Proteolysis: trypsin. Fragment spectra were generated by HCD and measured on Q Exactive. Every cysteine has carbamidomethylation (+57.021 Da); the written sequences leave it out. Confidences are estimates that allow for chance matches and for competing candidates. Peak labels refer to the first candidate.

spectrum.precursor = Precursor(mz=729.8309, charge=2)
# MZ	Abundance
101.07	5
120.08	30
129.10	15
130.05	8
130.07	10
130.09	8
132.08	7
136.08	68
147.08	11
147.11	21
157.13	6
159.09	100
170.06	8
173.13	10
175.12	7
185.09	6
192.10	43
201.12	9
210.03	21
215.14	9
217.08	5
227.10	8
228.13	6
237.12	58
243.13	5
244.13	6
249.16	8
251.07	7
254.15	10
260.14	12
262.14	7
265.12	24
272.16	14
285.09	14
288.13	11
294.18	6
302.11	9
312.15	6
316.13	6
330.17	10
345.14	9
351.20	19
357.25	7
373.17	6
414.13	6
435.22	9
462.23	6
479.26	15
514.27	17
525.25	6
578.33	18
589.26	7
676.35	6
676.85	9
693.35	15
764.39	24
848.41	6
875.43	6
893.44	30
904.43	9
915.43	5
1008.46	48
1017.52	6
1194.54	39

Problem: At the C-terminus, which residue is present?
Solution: Residue: lysine (K).

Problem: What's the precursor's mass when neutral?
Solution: (m/z − 1.00728) × 2 = 1457.647 Da.

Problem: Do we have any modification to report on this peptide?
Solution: The answer is no.

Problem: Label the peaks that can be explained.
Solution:
159.09 imm. W
136.08 imm. Y
237.12 a2
1008.46 y9
1194.54 y10
120.08 imm. F
893.44 y8
265.12 b2
764.39 y7
147.11 y1
351.20 y3
578.33 y5
129.10 y1-H2O
479.26 y4
693.35 y6
260.14 int TW-CO
288.13 int TW
302.11 int WD
130.09 y1-NH3
589.26 y10-NH3²⁺
462.23 y4-NH3
875.43 y8-H2O
228.13 int VQ
294.18 y2
101.07 imm. Q

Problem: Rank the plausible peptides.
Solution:
1) YTWDEADVQGFK (99%)